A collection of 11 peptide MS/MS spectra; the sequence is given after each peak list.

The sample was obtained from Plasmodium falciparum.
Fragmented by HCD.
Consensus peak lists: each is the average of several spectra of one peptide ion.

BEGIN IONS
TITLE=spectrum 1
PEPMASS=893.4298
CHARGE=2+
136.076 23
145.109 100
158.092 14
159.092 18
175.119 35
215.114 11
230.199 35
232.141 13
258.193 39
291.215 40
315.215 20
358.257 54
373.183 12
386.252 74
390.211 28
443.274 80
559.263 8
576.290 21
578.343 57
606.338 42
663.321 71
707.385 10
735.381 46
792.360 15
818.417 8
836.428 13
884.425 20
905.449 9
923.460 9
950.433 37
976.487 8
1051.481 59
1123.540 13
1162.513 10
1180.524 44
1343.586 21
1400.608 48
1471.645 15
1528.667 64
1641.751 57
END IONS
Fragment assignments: [(175.119, "y1 +R"), (232.141, "y2 +G"), (390.211, "y4 +GT"), (576.290, "y5 +W"), (663.321, "y6 +S"), (792.360, "y7 +E"), (950.433, "y9 +SA"), (1051.481, "y10 +T"), (1180.524, "y11 +E"), (1343.586, "y12 +Y"), (1400.608, "y13 +G"), (1471.645, "y14 +A"), (1528.667, "y15 +G"), (258.193, "b1 +[iTRAQ4plex]-L"), (315.215, "b2 +G"), (386.252, "b3 +A"), (443.274, "b4 +G"), (606.338, "b5 +Y"), (735.381, "b6 +E"), (836.428, "b7 +T"), (923.460, "b8 +S"), (1123.540, "b10 +AE"), (158.092, "y1-NH3"), (215.114, "y2-NH3"), (373.183, "y4-NH3"), (559.263, "y5-NH3"), (1162.513, "y11-H2O"), (818.417, "b7-H2O"), (905.449, "b8-H2O"), (976.487, "b9-H2O"), (230.199, "a1"), (358.257, "a3"), (578.343, "a5"), (707.385, "a6"), (884.425, "precursor-H2O++"), (136.076, "imm(Y)"), (159.092, "imm(W)"), (145.109, "cleaved tag")]
What it could be:
* [iTRAQ4plex]-LGAGYETSAESWGTGR [0.99]
Matched intensity: 93%

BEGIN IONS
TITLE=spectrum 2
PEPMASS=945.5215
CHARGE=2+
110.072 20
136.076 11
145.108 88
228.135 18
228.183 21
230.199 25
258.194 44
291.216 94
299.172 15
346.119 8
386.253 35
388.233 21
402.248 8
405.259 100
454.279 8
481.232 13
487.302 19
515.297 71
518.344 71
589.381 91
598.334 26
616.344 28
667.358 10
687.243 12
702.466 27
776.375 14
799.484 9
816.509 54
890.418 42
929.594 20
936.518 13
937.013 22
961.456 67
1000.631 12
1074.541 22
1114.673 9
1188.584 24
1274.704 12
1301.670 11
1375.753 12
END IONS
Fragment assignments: [(291.216, "y1 +K[iTRAQ4plex]"), (405.259, "y2 +N"), (518.344, "y3 +L"), (589.381, "y4 +A"), (702.466, "y5 +I"), (816.509, "y6 +N"), (929.594, "y7 +I"), (1000.631, "y8 +A"), (1114.673, "y9 +N"), (1274.704, "y10 +C[Carbamidomethyl]"), (1375.753, "y11 +T"), (258.194, "b1 +[iTRAQ4plex]-L"), (386.253, "b2 +Q"), (515.297, "b3 +E"), (616.344, "b4 +T"), (776.375, "b5 +C[Carbamidomethyl]"), (890.418, "b6 +N"), (961.456, "b7 +A"), (1074.541, "b8 +I"), (1188.584, "b9 +N"), (1301.670, "b10 +I"), (388.233, "y2-NH3"), (799.484, "y6-NH3"), (598.334, "b4-H2O"), (230.199, "a1"), (487.302, "a3"), (936.518, "precursor-H2O++"), (937.013, "precursor-NH3++"), (228.135, "int(IN)"), (299.172, "int(NAI)"), (346.119, "int(C[Carbamidomethyl]NA)"), (145.108, "cleaved tag")]
What it could be:
* [iTRAQ4plex]-LQETC[Carbamidomethyl]NAINIALNK[iTRAQ4plex] [0.99]
Matched intensity: 92%

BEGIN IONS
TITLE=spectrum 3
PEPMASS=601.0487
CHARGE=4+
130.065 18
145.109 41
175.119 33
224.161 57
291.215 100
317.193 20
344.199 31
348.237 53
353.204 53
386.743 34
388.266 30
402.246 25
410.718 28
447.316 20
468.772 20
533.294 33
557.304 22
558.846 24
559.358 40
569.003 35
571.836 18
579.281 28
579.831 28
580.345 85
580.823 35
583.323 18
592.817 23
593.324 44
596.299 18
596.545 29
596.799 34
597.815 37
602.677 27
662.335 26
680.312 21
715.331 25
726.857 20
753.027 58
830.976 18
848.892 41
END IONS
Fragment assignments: [(175.119, "y1 +R"), (447.316, "y2 +K[iTRAQ4plex]"), (224.161, "y2++"), (353.204, "y4++ +EE"), (410.718, "y5++ +D"), (715.331, "y14+++"), (468.772, "b5++"), (533.294, "b6++ +E"), (597.815, "b7++ +E"), (662.335, "b8++ +E"), (726.857, "b9++ +E"), (848.892, "b11++ +ED"), (344.199, "y4-H2O++"), (596.545, "precursor-H2O++++"), (145.109, "cleaved tag"), (596.799, "precursor-H2O++++ M+1")]
What it could be:
* [iTRAQ4plex]-INYK[iTRAQ4plex]EEEEEEDEEK[iTRAQ4plex]R [0.99]
Matched intensity: 39%

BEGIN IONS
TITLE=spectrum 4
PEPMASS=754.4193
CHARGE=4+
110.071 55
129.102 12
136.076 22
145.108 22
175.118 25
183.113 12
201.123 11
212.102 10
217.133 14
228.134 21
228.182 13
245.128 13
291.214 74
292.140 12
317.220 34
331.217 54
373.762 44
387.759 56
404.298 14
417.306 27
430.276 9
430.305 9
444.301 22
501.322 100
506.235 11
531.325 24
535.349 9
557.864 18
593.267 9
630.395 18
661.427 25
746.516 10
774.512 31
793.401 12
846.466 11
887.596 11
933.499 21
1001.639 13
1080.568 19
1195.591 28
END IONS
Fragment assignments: [(175.118, "y1 +R"), (430.276, "y4 +AAL"), (531.325, "y5 +T"), (630.395, "y6 +V"), (846.466, "y8 +SE"), (933.499, "y9 +S"), (1080.568, "y10 +F"), (1195.591, "y11 +D"), (793.401, "y15++"), (417.306, "b1 +[iTRAQ4plex]-K[iTRAQ4plex]"), (661.427, "b3 +PF"), (331.217, "b3++"), (774.512, "b4 +L"), (387.759, "b4++"), (887.596, "b5 +I"), (444.301, "b5++"), (1001.639, "b6 +N"), (501.322, "b6++"), (557.864, "b7++ +L"), (746.516, "a4"), (183.113, "int(VT-H2O)"), (201.123, "int(VT)"), (217.133, "int(PF-CO)"), (228.134, "int(IN)"), (245.128, "int(PF)"), (292.140, "int(PGH)"), (506.235, "int(PGHVD)"), (110.071, "imm(H)"), (145.108, "cleaved tag")]
What it could be:
* [iTRAQ4plex]-K[iTRAQ4plex]PFLINLIDSPGHVDFSSEVTAALR [0.99]
Matched intensity: 74%

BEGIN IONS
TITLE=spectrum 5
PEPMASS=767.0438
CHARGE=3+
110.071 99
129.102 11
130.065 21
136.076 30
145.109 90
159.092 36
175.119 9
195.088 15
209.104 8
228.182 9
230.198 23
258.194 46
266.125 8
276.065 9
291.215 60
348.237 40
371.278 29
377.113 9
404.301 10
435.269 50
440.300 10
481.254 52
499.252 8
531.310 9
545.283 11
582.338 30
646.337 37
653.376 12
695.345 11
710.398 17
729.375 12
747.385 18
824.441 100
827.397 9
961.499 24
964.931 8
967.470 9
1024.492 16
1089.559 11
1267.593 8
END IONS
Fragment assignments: [(291.215, "y1 +K[iTRAQ4plex]"), (348.237, "y2 +G"), (435.269, "y3 +S"), (582.338, "y4 +F"), (653.376, "y5 +A"), (710.398, "y6 +G"), (824.441, "y8 +GG"), (961.499, "y9 +H"), (481.254, "y9++"), (1089.559, "y11 +GA"), (545.283, "y11++"), (695.345, "y14++ +GGW"), (827.397, "y16++ +TY"), (964.931, "y18++ +C[Carbamidomethyl]D"), (258.194, "b1 +[iTRAQ4plex]-I"), (371.278, "b2 +I"), (531.310, "b3 +C[Carbamidomethyl]"), (646.337, "b4 +D"), (747.385, "b5 +T"), (967.470, "b7 +YG"), (1024.492, "b8 +G"), (1267.593, "b10 +WG"), (729.375, "b5-H2O"), (230.198, "a1"), (195.088, "int(HG)"), (209.104, "int(AH)"), (266.125, "int(GAH)"), (276.065, "int(C[Carbamidomethyl]D)"), (377.113, "int(C[Carbamidomethyl]DT)"), (110.071, "imm(H)"), (136.076, "imm(Y)"), (159.092, "imm(W)"), (145.109, "cleaved tag")]
What it could be:
* [iTRAQ4plex]-IIC[Carbamidomethyl]DTYGGWGAHGGGAFSGK[iTRAQ4plex] [0.99]
Matched intensity: 92%

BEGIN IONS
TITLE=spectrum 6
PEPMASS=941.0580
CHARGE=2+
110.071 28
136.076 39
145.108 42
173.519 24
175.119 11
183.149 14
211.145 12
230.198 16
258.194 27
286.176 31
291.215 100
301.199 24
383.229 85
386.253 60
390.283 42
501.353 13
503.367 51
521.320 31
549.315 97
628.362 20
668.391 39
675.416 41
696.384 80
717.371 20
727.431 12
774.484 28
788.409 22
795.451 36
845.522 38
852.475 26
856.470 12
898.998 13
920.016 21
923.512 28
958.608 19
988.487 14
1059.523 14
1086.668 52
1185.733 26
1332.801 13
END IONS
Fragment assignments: [(291.215, "y1 +K[iTRAQ4plex]"), (390.283, "y2 +V"), (503.367, "y3 +L"), (675.416, "y5 +GD"), (774.484, "y6 +V"), (845.522, "y7 +A"), (958.608, "y8 +I"), (1086.668, "y10 +GA"), (1185.733, "y11 +V"), (1332.801, "y12 +F"), (258.194, "b1 +[iTRAQ4plex]-L"), (386.253, "b2 +Q"), (549.315, "b3 +Y"), (696.384, "b4 +F"), (795.451, "b5 +V"), (852.475, "b6 +G"), (923.512, "b7 +A"), (230.198, "a1"), (521.320, "a3"), (668.391, "a4"), (136.076, "imm(Y)"), (145.108, "cleaved tag")]
What it could be:
* [iTRAQ4plex]-LQYFVGAIAVGDLVK[iTRAQ4plex] [0.99]
Matched intensity: 70%

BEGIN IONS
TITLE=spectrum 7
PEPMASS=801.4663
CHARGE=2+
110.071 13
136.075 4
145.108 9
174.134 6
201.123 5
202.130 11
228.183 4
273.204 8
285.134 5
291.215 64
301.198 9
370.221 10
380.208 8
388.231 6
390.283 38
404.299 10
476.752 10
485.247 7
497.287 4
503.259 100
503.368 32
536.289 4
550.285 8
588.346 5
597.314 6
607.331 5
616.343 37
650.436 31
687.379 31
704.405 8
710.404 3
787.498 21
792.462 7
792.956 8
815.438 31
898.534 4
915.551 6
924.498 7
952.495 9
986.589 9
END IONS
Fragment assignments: [(291.215, "y1 +K[iTRAQ4plex]"), (390.283, "y2 +V"), (503.368, "y3 +L"), (650.436, "y4 +F"), (787.498, "y5 +H"), (915.551, "y6 +Q"), (986.589, "y7 +A"), (202.130, "b1 +[iTRAQ4plex]-G"), (301.198, "b2 +V"), (388.231, "b3 +S"), (503.259, "b4 +D"), (616.343, "b5 +L"), (687.379, "b6 +A"), (815.438, "b7 +Q"), (952.495, "b8 +H"), (476.752, "b8++"), (550.285, "b9++ +F"), (898.534, "y6-NH3"), (370.221, "b3-H2O"), (485.247, "b4-H2O"), (174.134, "a1"), (273.204, "a2"), (588.346, "a5"), (924.498, "a8"), (792.462, "precursor-H2O++"), (792.956, "precursor-NH3++"), (285.134, "int(HF)"), (497.287, "int(HFLV)"), (110.071, "imm(H)"), (145.108, "cleaved tag")]
What it could be:
* [iTRAQ4plex]-GVSDLAQHFLVK[iTRAQ4plex] [0.99]
Matched intensity: 90%

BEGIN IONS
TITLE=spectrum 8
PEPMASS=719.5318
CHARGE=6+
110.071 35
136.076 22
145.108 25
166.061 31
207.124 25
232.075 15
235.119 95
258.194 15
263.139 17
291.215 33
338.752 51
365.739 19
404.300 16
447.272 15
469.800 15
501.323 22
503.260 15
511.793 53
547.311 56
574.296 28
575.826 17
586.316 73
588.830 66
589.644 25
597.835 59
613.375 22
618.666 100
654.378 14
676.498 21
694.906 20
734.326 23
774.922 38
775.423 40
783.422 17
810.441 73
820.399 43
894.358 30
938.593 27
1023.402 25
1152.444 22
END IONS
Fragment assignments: [(291.215, "y1 +K[iTRAQ4plex]"), (404.300, "y2 +L"), (676.498, "y3 +K[iTRAQ4plex]"), (338.752, "y3++"), (938.593, "y5 +FD"), (469.800, "y5++"), (613.375, "y8++ +STV"), (694.906, "y9++ +Y"), (774.922, "y10++ +C[Carbamidomethyl]"), (810.441, "y11++ +A"), (586.316, "y12+++ +H"), (618.666, "y13+++ +P"), (258.194, "b1 +[iTRAQ4plex]-L"), (365.739, "b4++ +AK[iTRAQ4plex]E"), (447.272, "b5++ +Y"), (511.793, "b6++ +E"), (547.311, "b7++ +A"), (597.835, "b8++ +T"), (654.378, "b9++ +L"), (783.422, "b11++ +EE"), (820.399, "b17+++"), (588.830, "b8-H2O++"), (207.124, "int(PH-CO)"), (232.075, "int(C[Carbamidomethyl]A)"), (235.119, "int(PH)"), (501.323, "int(DK[iTRAQ4plex]L)"), (503.260, "int(K[iTRAQ4plex]DD)"), (574.296, "int(AK[iTRAQ4plex]DD)"), (110.071, "imm(H)"), (136.076, "imm(Y)"), (145.108, "cleaved tag"), (775.423, "y10++ M+1")]
What it could be:
* [iTRAQ4plex]-LAK[iTRAQ4plex]EYEATLEEC[Carbamidomethyl]C[Carbamidomethyl]AK[iTRAQ4plex]DDPHAC[Carbamidomethyl]YSTVFDK[iTRAQ4plex]LK[iTRAQ4plex] [0.99]
Matched intensity: 86%

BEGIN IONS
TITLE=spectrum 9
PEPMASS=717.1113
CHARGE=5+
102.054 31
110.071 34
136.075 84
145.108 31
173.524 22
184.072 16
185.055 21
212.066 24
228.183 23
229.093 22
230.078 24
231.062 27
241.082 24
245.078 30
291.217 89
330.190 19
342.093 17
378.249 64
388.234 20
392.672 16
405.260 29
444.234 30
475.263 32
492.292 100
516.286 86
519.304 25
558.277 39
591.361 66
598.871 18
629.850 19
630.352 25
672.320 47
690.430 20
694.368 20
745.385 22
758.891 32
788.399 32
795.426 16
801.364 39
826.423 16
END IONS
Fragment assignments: [(291.217, "y1 +K[iTRAQ4plex]"), (378.249, "y2 +S"), (492.292, "y3 +N"), (591.361, "y4 +V"), (690.430, "y5 +V"), (598.871, "y8++ +K[iTRAQ4plex]SF"), (795.426, "y11++ +YDD"), (330.190, "b2 +[iTRAQ4plex]-GQ"), (444.234, "b3 +N"), (558.277, "b4 +N"), (672.320, "b5 +N"), (801.364, "b6 +E"), (475.263, "y3-NH3"), (229.093, "int(NN)"), (230.078, "int(GGD)"), (231.062, "int(DD)"), (245.078, "int(ED)"), (388.234, "int(DK[iTRAQ4plex])"), (102.054, "imm(E)"), (136.075, "imm(Y)"), (145.108, "cleaved tag")]
What it could be:
* [iTRAQ4plex]-GQNNNEEDDEEGGDDDDYDDK[iTRAQ4plex]SFVVNSK[iTRAQ4plex] [0.90]
Matched intensity: 63%

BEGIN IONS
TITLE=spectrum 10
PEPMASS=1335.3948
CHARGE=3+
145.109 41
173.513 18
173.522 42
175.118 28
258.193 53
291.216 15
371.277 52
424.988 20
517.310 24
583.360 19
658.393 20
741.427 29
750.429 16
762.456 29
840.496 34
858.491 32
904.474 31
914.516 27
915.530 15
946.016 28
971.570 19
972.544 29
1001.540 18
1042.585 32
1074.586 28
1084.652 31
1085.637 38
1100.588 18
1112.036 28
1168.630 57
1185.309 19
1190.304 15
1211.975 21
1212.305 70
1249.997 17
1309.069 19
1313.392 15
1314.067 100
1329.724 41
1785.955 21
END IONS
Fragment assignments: [(175.118, "y1 +R"), (517.310, "y5"), (858.491, "y8 +NNL"), (971.570, "y9 +I"), (1084.652, "y10 +L"), (946.016, "y16++"), (1074.586, "y19++ +SGI"), (1211.975, "y31+++"), (258.193, "b1 +[iTRAQ4plex]-I"), (371.277, "b2 +I"), (583.360, "b4 +PD"), (750.429, "b11++"), (972.544, "b15++"), (1042.585, "y19-CH4SO++"), (741.427, "b11-H2O++"), (1314.067, "precursor-CH4SO+++"), (1329.724, "precursor-NH3+++"), (145.109, "cleaved tag"), (1212.305, "y31+++ M+1")]
What it could be:
* [iTRAQ4plex]-IIPDK[iTRAQ4plex]TNNTLTIEDSGIGM[Oxidation]TK[iTRAQ4plex]NDLINNLGTIAR [0.90]
Matched intensity: 57%

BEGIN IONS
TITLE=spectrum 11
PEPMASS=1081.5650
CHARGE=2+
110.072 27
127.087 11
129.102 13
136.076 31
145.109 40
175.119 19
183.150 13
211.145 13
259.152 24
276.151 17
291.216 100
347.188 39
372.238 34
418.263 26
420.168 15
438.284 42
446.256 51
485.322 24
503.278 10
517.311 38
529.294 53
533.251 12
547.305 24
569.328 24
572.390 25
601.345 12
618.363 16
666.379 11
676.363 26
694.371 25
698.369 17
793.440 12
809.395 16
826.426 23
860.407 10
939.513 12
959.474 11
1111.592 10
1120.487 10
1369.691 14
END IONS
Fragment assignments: [(291.216, "y1 +K[iTRAQ4plex]"), (438.284, "y2 +F"), (569.328, "y3 +M"), (698.369, "y4 +E"), (826.426, "y5 +Q"), (939.513, "y6 +I"), (1111.592, "y8 +TA"), (1369.691, "y11 +GNS"), (276.151, "b1 +[iTRAQ4plex]-M"), (347.188, "b2 +A"), (446.256, "b3 +V"), (547.305, "b4 +T"), (694.371, "b5 +F"), (793.440, "b6 +V"), (809.395, "y5-NH3"), (529.294, "b4-H2O"), (676.363, "b5-H2O"), (418.263, "a3"), (666.379, "a5"), (145.109, "cleaved tag")]
What it could be:
* [iTRAQ4plex]-MAVTFVGNSTAIQEMFK[iTRAQ4plex] [0.99]
Matched intensity: 61%